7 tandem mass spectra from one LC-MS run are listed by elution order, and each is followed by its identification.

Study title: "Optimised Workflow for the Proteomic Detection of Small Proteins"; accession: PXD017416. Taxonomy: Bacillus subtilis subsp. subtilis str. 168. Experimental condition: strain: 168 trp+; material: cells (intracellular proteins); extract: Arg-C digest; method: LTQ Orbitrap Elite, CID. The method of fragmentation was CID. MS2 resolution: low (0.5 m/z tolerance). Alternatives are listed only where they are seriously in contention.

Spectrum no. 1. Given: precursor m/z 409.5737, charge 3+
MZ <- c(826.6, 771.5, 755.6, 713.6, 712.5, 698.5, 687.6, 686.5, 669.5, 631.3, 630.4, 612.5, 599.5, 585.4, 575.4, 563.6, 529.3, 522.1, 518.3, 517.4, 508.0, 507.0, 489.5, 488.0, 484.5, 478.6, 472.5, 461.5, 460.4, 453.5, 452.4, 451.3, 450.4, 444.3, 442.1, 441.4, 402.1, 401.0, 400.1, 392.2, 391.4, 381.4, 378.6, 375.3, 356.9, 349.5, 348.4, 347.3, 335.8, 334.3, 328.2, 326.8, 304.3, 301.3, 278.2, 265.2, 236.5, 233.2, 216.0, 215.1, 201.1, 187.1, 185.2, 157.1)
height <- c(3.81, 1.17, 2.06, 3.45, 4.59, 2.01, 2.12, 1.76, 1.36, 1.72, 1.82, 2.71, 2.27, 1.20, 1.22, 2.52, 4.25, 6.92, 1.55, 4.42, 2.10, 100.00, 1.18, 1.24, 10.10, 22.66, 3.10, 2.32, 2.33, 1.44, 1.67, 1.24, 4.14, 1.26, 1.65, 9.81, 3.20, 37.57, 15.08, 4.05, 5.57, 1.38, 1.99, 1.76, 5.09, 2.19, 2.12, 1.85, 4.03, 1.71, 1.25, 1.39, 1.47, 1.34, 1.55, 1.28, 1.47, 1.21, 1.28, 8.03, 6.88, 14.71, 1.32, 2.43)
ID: TLLKELGAPER (99%)
Peak labels: y1-18 = 157.1; a2 = 187.1; y3^2 = 201.1; b2 = 215.1; y3 = 401.0; y3 13C = 402.1; y8-18^2 = 441.4; y8^2 = 450.4; y9^2 = 507.0; y5 = 529.3; y10^2 = 563.6; b6 = 698.5; b7 = 755.6; b8 = 826.6

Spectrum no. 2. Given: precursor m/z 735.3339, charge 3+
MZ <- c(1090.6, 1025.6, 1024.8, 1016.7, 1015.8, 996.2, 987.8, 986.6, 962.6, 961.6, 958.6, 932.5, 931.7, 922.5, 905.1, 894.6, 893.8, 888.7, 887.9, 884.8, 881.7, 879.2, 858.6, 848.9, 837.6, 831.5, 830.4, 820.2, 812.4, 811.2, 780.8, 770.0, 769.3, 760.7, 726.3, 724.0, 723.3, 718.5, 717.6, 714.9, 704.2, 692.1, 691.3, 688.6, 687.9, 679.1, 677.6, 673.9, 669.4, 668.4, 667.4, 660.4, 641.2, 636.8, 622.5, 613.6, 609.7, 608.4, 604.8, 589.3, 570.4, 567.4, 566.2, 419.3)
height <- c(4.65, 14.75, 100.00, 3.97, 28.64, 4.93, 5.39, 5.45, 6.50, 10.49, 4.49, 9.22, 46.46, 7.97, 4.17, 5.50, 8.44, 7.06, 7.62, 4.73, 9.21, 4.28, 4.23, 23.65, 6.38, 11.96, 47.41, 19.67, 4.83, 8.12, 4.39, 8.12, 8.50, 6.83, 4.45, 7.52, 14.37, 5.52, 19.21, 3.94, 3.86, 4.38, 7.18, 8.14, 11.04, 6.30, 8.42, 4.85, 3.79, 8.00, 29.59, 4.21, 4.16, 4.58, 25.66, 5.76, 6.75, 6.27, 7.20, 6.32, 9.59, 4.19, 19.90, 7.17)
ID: GVGESTDIVQKEMYTFEDR (90%)
Peak labels: y3 = 419.3; y4 = 566.2; y4 13C = 567.4; b12^2 = 622.5; y5 = 667.4; y5 13C = 668.4; y10^2 = 673.9; b13^2 = 687.9; y11^2 = 723.3; b14^2 = 769.3; b15^2 = 820.2; y6 = 830.4; y6 13C = 831.5; y13^2 = 837.6; b9 = 858.6; b16^2 = 893.8; y15^2 = 931.7; y7 = 961.6; y7 13C = 962.6; b10 = 986.6; y16^2 = 996.2; b18^2 or y17-18^2 = 1015.8; y17^2 = 1024.8; y8 = 1090.6

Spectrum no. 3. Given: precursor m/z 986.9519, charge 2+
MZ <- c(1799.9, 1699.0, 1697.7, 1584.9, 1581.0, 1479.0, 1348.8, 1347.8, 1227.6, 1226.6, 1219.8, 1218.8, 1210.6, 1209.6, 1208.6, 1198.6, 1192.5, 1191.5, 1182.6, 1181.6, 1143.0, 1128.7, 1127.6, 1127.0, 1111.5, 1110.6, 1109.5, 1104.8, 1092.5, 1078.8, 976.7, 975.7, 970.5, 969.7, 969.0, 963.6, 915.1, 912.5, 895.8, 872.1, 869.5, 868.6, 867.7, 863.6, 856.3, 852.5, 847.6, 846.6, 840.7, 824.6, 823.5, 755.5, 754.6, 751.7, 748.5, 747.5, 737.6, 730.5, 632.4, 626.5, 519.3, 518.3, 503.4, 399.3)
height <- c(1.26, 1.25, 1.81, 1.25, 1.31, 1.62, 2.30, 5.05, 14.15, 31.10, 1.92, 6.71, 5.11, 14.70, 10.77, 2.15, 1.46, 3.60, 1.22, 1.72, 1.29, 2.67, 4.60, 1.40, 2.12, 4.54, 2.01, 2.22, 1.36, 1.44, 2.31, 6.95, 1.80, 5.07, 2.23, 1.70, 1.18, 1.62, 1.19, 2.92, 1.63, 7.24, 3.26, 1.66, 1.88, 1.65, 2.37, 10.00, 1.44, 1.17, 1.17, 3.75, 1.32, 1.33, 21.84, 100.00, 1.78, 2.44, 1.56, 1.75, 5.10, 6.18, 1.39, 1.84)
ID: VMYTMENEEVPFNITR (99%)
Peak labels: y4 = 503.4; y6-17 = 730.5; y6 = 747.5; y6 13C = 748.5; b6 = 755.5; y7 = 846.6; y7 13C = 847.6; b7-17 = 852.5; y14^2 = 872.1; y8 = 975.7; y8 13C = 976.7; y9 = 1104.8; b9-18 = 1109.5; b9-17 = 1110.6; b9-17 13C = 1111.5; b9 = 1127.6; b9 13C = 1128.7; a10 = 1198.6; b10-18 = 1208.6; b10-17 = 1209.6; b10-17 13C = 1210.6; y10 = 1218.8; y10 13C = 1219.8; b10 = 1226.6; b10 13C = 1227.6; y11 = 1347.8; y11 13C = 1348.8

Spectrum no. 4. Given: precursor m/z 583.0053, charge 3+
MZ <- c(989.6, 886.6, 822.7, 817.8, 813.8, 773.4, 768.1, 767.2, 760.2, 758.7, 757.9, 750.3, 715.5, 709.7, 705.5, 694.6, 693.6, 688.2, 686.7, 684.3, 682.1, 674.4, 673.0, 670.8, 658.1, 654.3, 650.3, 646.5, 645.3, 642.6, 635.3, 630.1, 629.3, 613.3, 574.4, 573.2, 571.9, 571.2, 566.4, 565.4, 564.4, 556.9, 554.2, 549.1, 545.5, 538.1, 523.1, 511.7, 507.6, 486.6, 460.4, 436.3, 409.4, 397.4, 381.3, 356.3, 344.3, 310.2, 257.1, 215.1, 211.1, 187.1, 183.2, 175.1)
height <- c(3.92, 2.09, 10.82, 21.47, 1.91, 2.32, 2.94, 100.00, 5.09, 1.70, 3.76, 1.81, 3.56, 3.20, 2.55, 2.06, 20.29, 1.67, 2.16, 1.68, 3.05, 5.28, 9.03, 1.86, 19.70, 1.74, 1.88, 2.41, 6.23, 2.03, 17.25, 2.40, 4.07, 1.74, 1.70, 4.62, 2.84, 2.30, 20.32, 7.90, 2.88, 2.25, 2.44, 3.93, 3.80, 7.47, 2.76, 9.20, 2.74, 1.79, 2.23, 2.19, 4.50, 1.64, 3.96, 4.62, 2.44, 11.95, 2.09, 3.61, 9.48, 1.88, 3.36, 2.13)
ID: LTFAGIEKEIGELAKK (99%)
Peak labels: b2 = 215.1; b3-18 = 344.3; y14^3 = 511.7; y11^2 = 629.3; y6 = 645.3; y6 13C = 646.5; y12^2 = 658.1; y13^2 = 693.6; y14^2 = 767.2; y15^2 = 817.8; b9 = 989.6

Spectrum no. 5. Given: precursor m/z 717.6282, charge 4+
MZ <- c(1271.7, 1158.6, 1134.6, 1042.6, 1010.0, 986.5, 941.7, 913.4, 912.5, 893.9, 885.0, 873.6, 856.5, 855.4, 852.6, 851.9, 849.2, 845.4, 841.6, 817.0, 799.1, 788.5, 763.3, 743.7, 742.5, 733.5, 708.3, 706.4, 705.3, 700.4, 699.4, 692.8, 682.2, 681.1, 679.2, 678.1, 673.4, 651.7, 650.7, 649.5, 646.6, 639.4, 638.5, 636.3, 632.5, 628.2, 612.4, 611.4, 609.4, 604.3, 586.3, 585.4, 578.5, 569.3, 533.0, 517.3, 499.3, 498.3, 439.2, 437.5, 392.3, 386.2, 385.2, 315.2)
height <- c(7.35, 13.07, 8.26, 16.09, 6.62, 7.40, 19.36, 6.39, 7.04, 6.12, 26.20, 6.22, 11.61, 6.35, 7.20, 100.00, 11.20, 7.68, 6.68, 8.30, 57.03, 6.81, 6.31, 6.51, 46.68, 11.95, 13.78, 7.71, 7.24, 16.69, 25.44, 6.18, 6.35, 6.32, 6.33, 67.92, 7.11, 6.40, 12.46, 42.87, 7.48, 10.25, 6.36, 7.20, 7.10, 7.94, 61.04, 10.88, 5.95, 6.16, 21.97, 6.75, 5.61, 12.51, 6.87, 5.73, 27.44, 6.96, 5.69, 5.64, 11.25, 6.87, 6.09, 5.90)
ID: TNVPNIYAIGDIIEGPPLAHKASYEGK (90%)
Peak labels: a6 = 611.4; b6 = 639.4; y12^2 = 649.5; y13^2 = 678.1; y14-18^2 = 733.5; y14^2 = 742.5; y15^2 = 799.1; y24^3 = 851.9; b8-17 = 856.5; b8 = 873.6; y25^3 = 885.0; y18^2 = 941.7; b9 = 986.5; b11 = 1158.6; b12 = 1271.7

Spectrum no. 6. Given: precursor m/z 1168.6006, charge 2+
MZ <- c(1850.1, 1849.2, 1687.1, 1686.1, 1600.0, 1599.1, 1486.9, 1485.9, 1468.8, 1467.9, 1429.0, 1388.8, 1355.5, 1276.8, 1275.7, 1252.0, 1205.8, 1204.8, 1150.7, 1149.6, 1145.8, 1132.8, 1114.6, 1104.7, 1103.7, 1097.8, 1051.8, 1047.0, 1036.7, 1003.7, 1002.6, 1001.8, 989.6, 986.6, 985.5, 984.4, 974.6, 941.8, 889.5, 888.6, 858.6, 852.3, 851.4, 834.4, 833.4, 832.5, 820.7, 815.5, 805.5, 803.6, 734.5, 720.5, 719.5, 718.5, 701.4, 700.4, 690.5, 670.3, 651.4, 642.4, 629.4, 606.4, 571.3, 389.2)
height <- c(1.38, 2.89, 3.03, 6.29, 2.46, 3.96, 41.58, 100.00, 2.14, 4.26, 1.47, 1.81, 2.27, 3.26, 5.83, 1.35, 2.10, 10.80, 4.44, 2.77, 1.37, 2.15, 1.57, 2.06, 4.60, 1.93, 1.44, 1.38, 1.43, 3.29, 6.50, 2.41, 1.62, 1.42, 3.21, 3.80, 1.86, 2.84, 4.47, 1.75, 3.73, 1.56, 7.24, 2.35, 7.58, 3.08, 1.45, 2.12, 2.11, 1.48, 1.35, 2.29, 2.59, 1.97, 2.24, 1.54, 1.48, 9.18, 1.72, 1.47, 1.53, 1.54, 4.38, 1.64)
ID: LC[+57.0215]DVYSIPLATNMGTAEILVR (99%)
Peak labels: b7-18 = 833.4; b7-18 13C = 834.4; b7 = 851.4; b7 13C = 852.3; y8 = 858.6; y9 = 989.6; y10 = 1103.7; b10 = 1132.8; y11 = 1204.8; y12 = 1275.7; y12 13C = 1276.8; y14-18 = 1467.9; y14 = 1485.9; y14 13C = 1486.9; y15 = 1599.1; y15 13C = 1600.0; y16 = 1686.1; y16 13C = 1687.1; y17 = 1849.2; y17 13C = 1850.1

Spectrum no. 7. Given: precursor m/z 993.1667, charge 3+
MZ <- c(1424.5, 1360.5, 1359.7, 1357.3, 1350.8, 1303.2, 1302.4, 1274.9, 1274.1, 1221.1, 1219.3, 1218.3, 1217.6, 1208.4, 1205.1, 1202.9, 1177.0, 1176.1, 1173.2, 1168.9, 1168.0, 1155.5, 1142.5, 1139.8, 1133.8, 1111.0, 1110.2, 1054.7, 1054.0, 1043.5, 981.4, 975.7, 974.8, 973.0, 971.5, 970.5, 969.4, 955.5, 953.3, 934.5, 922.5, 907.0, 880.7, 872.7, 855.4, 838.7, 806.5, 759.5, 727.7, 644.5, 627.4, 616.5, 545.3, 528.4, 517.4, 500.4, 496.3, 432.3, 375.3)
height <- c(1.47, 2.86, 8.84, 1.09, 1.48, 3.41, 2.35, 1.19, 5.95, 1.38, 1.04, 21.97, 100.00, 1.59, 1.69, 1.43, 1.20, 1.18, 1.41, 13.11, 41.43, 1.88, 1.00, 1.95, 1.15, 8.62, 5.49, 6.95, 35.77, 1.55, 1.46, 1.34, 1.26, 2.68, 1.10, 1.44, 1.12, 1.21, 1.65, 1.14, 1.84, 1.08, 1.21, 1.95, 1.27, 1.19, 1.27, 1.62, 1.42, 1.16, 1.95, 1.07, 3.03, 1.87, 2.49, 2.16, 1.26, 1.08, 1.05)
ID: MENGIVDLPATLAEALEEFKSNEVMVK (90%)
Peak labels: a5 = 517.4; b5 = 545.3; y19^2 = 1054.0; y20^2 = 1110.2; y21^2 = 1168.0; y22^2 = 1217.6; y23^2 = 1274.1; y24^2 = 1302.4; y25^2 = 1359.7